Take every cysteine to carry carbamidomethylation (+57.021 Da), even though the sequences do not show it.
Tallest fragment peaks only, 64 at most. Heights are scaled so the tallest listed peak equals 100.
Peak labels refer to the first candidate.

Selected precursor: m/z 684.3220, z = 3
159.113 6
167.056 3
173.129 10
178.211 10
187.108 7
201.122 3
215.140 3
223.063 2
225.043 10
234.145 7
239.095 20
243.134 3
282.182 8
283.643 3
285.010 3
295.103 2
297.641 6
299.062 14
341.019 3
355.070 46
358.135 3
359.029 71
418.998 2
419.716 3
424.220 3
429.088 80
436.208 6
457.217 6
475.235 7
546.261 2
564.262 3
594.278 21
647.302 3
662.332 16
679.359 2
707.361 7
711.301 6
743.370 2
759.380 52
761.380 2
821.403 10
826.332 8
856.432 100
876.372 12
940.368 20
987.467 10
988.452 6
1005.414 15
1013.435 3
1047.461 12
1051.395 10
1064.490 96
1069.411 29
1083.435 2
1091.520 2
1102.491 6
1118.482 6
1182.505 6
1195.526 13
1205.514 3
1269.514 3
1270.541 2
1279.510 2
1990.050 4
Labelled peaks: 297.641 b5 2+, 358.135 internal NQD, 419.716 y7-H2O 2+, 457.217 b4, 475.235 b8 2+, 594.278 b5, 662.332 y5, 707.361 b6, 759.380 y6, 821.403 b7, 856.432 y7, 987.467 y8, 1047.461 b9-NH3, 1064.490 b9, 1102.491 y9, 1195.526 b10
Matches:
* NRGEHINQDMPPPENFR	almost certain
Modifications: none | Bonds covered: 9 of 16 | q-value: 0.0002 | Precursor neutral mass: 2049.944 Da | Order not fixed by the main ion series: N1-E4, P13-R17

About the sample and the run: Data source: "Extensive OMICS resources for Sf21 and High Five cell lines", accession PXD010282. Species in the dataset: Spodoptera frugiperda and Trichoplusia ni. Proteolysis was carried out with trypsin. Charge deconvolution was applied to those fragments whose charge was readable.